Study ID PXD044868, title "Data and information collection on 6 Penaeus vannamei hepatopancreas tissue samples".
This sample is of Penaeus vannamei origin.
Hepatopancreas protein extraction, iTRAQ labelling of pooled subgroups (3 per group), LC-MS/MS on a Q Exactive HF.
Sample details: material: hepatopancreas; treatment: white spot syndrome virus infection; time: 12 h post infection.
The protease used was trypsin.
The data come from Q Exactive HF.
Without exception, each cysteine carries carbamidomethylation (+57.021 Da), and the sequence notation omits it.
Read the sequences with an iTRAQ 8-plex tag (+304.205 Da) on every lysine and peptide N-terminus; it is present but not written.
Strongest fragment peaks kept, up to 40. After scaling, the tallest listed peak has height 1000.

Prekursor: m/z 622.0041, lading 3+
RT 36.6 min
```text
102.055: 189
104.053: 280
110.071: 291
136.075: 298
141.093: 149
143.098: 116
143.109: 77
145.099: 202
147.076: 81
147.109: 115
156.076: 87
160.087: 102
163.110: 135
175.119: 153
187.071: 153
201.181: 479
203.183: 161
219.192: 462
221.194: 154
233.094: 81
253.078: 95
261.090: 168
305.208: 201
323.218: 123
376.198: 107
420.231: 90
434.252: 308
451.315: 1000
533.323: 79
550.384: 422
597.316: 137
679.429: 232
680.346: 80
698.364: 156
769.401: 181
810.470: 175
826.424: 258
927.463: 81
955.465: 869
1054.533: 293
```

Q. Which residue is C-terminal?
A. K = lysine.

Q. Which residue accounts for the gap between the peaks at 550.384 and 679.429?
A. Peak-to-peak difference 129.045; matches glutamate (E), residue mass 129.043.

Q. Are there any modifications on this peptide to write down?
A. No reportable modification.

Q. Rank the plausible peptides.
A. EYTAGEVMEVK - 99%

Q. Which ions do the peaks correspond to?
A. 102.055 is imm. E; 104.053 is imm. M; 136.075 is imm. Y; 187.071 is int. GE; 233.094 is int. ME-CO; 261.090 is int. ME; 434.252 is b_1; 451.315 is y_1; 550.384 is y_2; 597.316 is b_2; 679.429 is y_3; 698.364 is b_3; 769.401 is b_4; 810.470 is y_4; 826.424 is b_5; 955.465 is b_6; 1054.533 is b_7

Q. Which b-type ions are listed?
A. b1, b2, b3, b4, b5, b6 and b7.

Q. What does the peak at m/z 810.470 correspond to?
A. At m/z 810.470 the ion is y_4, which denotes the last 4 residues (MEVK), charge 1+.

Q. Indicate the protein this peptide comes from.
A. Chitin binding-like protein (C7M84_008559, A0A3R7MYW4), residues 44 to 54 (not unique: other genes encoding it, 1).

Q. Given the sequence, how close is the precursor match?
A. The m/z calculates to 622.0043, so the error is -0.2 ppm.